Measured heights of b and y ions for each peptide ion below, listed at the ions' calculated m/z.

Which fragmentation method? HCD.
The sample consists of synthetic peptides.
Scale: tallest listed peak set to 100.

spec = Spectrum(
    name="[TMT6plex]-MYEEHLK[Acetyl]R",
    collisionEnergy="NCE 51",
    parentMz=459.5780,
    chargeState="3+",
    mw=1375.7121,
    mzs=[175.119,345.224,361.211,458.309,524.274,595.367,653.317,782.359],
    intensities=[82.0,30.0,100.0,34.0,27.0,5.0,13.0,3.0],
    ann=["y1","y2","b1","y3","b2","y4","b3","b4"]
)

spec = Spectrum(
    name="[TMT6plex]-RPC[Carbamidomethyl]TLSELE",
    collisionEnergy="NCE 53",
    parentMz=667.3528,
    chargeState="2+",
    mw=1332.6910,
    mzs=[148.060,261.145,372.705,386.271,429.247,472.763,483.324,643.355,744.402,857.486,944.518],
    intensities=[100.0,25.0,40.0,88.0,20.0,11.0,61.0,5.0,16.0,5.0,4.0],
    ann=["y1","y2","b4++","b1","b5++","b6++","b2","b3","b4","b5","b6"]
)

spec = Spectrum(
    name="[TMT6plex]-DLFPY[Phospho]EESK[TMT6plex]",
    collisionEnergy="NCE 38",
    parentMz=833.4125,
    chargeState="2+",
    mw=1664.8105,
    mzs=[345.197,376.276,458.281,463.308,531.241,592.350,604.776,605.350,721.393,945.432,964.423,1061.475,1074.475,1203.517,1208.544,1290.549,1321.628],
    intensities=[100.0,27.0,98.0,30.0,14.0,16.0,3.0,86.0,10.0,3.0,5.0,57.0,3.0,3.0,13.0,1.0,6.0],
    ann=["b1","y1","b2","y2","y6++","y3","y7++","b3","y4","b5","y5","y6","b6","b7","y7","b8","y8"]
)

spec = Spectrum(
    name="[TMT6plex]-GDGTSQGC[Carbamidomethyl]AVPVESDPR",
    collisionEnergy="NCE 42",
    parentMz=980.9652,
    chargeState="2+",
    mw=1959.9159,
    mzs=[175.119,272.172,287.192,402.219,459.240,560.288,647.320,775.378,799.394,832.400,992.430,1063.468,1162.536],
    intensities=[32.0,100.0,3.0,13.0,2.0,4.0,4.0,4.0,3.0,4.0,11.0,8.0,3.0],
    ann=["y1","y2","b1","b2","b3","b4","b5","b6","y7","b7","b8","b9","b10"]
)

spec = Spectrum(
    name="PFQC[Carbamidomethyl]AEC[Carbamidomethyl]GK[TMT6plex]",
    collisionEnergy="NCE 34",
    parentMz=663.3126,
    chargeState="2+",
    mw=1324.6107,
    mzs=[245.128,373.187,376.276,433.297,533.218,541.252,593.328,604.255,614.786,722.370,733.297,793.408,953.438,1081.497],
    intensities=[53.0,65.0,22.0,77.0,22.0,20.0,100.0,10.0,16.0,97.0,10.0,79.0,95.0,29.0],
    ann=["b2","b3","y1","y2","b4","y7++","y3","b5","y8++","y4","b6","y5","y6","y7"]
)

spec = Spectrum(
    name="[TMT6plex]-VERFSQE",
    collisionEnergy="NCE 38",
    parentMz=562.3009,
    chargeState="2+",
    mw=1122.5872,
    mzs=[148.060,276.119,329.239,363.151,381.229,424.745,458.281,488.774,666.321,795.363],
    intensities=[34.0,27.7,57.5,17.0,36.2,44.7,72.4,100.0,66.0,53.2],
    ann=["y1","y2","b1","y3","b4++","b5++","b2","b6++","y5","y6"]
)

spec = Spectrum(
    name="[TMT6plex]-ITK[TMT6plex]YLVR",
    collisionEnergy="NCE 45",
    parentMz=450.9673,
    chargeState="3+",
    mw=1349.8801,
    mzs=[175.119,274.187,343.254,401.284,444.302,454.300,482.815,504.824,539.357,550.335,964.623,1008.640],
    intensities=[100.0,9.0,20.0,57.0,12.0,1.0,24.0,5.0,4.0,10.0,3.0,2.0],
    ann=["y1","y2","b1","b3++","b2","y5++","b4++","y6++","b5++","y4","b4","y6"]
)

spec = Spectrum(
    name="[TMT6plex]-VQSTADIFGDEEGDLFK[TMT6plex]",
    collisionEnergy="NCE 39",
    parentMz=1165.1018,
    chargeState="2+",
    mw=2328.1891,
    mzs=[329.239,376.276,457.297,523.344,544.329,636.428,645.377,716.414,751.455,808.477,831.441,937.519,944.525,1066.562,1091.593,1148.615,1181.589,1238.610,1263.642,1385.679,1498.763,1693.775],
    intensities=[51.0,52.0,43.0,31.0,22.0,48.0,20.0,18.0,7.0,21.0,100.0,10.0,26.0,17.0,9.0,4.0,3.0,11.0,12.0,15.0,9.0,5.0],
    ann=["b1","y1","b2","y2","b3","y3","b4","b5","y4","y5","b6","y6","b7","y7","b8","b9","y8","y9","b10","y10","y11","b14"]
)

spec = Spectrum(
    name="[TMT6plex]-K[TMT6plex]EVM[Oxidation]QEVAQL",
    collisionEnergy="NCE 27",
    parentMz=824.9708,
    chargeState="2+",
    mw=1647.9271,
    mzs=[260.160,331.198,430.266,545.820,587.428,610.341,659.876,695.394,716.471,759.424,815.539,962.575,1090.633,1219.676,1318.744,1389.781],
    intensities=[9.0,5.0,2.0,3.0,2.0,30.0,71.0,72.0,2.0,100.0,3.0,2.0,2.0,4.0,6.0,7.0],
    ann=["y2","y3","y4","b5++","b1","b6++","b7++","b8++","b2","b9++","b3","b4","b5","b6","b7","b8"]
)

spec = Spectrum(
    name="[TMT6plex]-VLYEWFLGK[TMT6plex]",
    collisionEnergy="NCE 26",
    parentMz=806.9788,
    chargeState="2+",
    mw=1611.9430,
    mzs=[329.239,376.276,433.297,442.323,546.381,605.386,693.450,734.429,879.529,920.508,1008.572,1067.576,1171.635,1180.660,1237.682,1284.719],
    intensities=[100.0,27.0,84.0,77.0,48.0,47.0,59.0,88.0,78.0,40.0,50.0,44.0,61.0,45.0,16.0,77.0],
    ann=["b1","y1","y2","b2","y3","b3","y4","b4","y5","b5","y6","b6","y7","b7","b8","y8"]
)

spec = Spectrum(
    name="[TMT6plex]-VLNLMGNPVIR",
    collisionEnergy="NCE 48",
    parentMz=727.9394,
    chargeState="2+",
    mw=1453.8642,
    mzs=[175.119,288.203,329.239,387.271,442.323,484.324,556.366,598.367,655.389,669.450,786.429,800.490,857.512,899.513,971.555,1013.556,1126.640],
    intensities=[93.0,15.0,100.0,3.0,42.0,37.0,91.0,4.0,11.0,65.0,9.0,16.0,24.0,6.0,25.0,8.0,11.0],
    ann=["y1","y2","b1","y3","b2","y4","b3","y5","y6","b4","y7","b5","b6","y8","b7","y9","y10"]
)

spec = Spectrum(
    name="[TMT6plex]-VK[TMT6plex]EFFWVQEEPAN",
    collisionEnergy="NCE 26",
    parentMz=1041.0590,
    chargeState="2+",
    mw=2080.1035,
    mzs=[133.061,204.098,301.151,329.239,430.193,559.236,648.381,686.497,687.294,697.915,761.945,786.363,815.539,826.466,890.987,939.514,962.608,975.032,1109.676,1295.755,1394.824,1522.882,1780.967],
    intensities=[1.0,3.0,54.0,1.0,5.0,2.0,5.0,1.0,5.0,9.0,14.0,2.0,2.0,23.0,100.0,6.0,2.0,17.0,3.0,3.0,5.0,1.0,2.0],
    ann=["y1","y2","y3","b1","y4","y5","b6++","b2","y6","b7++","b8++","y7","b3","b9++","b10++","b11++","b4","b12++","b5","b6","b7","b8","b10"]
)

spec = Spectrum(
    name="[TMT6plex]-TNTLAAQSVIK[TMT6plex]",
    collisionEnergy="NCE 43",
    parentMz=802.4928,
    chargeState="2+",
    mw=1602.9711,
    mzs=[331.218,376.276,445.261,489.360,546.308,588.428,659.393,675.460,730.430,801.467,803.519,874.556,929.525,945.593,1016.557,1058.677,1115.626,1228.710],
    intensities=[41.0,100.0,51.0,49.0,87.0,15.0,64.0,21.0,63.0,30.0,8.0,9.0,18.0,9.0,11.0,2.0,5.0,1.0],
    ann=["b1","y1","b2","y2","b3","y3","b4","y4","b5","b6","y5","y6","b7","y7","b8","y8","b9","b10"]
)